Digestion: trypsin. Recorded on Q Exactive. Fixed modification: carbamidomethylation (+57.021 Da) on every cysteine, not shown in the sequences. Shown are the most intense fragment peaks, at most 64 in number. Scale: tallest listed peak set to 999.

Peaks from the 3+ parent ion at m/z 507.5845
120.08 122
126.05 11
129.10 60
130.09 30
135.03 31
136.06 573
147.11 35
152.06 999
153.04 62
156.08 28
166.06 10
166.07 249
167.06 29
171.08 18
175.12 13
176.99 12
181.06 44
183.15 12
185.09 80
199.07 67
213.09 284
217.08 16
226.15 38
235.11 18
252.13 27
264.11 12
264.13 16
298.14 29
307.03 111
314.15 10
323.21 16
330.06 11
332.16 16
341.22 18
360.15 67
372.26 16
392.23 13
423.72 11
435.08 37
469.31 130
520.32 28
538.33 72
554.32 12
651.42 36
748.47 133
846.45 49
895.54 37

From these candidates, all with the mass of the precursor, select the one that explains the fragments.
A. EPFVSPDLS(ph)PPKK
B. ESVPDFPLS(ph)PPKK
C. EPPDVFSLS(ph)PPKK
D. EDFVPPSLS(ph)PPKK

Candidate B, ESVPDFPLS(ph)PPKK. Matches (b and y ions) = 3 for A, 6 for B, 3 for C and 3 for D.

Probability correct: 0.99
Ion assignments:
120.08  imm. F
129.10  y1-H2O
130.09  y1-NH3
147.11  y1
199.07  b2-H2O
217.08  b2
298.14  b3-H2O
323.21  PPK internal
360.15  PDF internal
372.26  y3
423.72  y7++
469.31  y4
538.33  y5-H3PO4
554.32  y10-H3PO4++
651.42  y6-H3PO4
748.47  y7-H3PO4
846.45  y7
895.54  y8-H3PO4